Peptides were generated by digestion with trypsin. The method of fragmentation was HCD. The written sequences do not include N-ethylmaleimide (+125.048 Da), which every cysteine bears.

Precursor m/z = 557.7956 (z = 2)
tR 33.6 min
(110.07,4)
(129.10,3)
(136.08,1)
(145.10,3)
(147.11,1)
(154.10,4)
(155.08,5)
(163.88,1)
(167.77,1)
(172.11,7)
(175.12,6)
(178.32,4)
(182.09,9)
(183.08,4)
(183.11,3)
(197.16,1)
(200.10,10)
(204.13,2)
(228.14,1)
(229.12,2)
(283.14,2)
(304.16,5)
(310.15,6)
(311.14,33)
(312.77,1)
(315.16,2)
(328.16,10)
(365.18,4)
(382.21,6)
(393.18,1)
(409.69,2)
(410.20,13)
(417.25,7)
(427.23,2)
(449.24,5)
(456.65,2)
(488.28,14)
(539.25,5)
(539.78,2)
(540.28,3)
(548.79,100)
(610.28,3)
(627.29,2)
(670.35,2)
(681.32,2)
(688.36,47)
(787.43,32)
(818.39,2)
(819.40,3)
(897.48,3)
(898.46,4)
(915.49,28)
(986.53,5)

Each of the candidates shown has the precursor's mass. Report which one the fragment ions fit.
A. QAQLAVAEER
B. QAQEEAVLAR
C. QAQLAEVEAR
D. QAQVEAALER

It is D, QAQVEAALER.

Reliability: 0.99
Peak assignments:
172.11	a2
175.12	y1
182.09	b2-H2O
183.08	b2-NH3
200.10	b2
228.14	QV internal
229.12	VE internal
304.16	y2
310.15	b3-H2O
311.14	b3-NH3
328.16	b3
410.20	b4-NH3
417.25	y3
427.23	b4
449.24	y8-H2O++
488.28	y4
539.25	b5-NH3
548.79	precursor-H2O++
610.28	b6-NH3
670.35	y6-H2O
681.32	b7-NH3
688.36	y6
787.43	y7
897.48	y8-H2O
898.46	y8-NH3
915.49	y8
986.53	y9